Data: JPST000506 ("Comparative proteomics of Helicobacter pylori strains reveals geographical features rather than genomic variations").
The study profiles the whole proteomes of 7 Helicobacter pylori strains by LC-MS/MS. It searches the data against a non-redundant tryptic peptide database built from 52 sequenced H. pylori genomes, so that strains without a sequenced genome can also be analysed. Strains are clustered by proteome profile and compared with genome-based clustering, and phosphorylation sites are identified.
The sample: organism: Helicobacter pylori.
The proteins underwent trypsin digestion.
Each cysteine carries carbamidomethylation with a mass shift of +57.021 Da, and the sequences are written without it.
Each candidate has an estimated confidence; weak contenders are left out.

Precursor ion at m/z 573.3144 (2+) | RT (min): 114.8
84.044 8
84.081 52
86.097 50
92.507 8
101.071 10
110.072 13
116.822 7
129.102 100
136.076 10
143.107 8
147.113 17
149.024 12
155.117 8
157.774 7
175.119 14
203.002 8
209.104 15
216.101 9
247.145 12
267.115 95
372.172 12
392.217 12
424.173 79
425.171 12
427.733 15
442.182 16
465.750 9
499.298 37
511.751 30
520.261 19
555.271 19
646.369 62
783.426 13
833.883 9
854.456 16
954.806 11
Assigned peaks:
y1 175.12
y5 499.30
y6 646.37
y7 783.43
y7(2+) 392.22
y8 854.46
y8(2+) 427.73
K-17 immonium 84.08
H immonium 110.07
Y immonium 136.08
Top hit: KYAHFAPVGR [0.99]
PTMs: none | Precursor error: +0.1 ppm | Matched intensity: 29% | Bonds covered: 5 of 9 | Protein match: Uncharacterized RNA pseudouridine synthase HP_1459 (HP_1459, P55986) | Residues: 97-106 | Organism: Helicobacter pylori | Measured neutral mass: 1144.614 Da | Order taken from the database: K1-Y2, A6-G9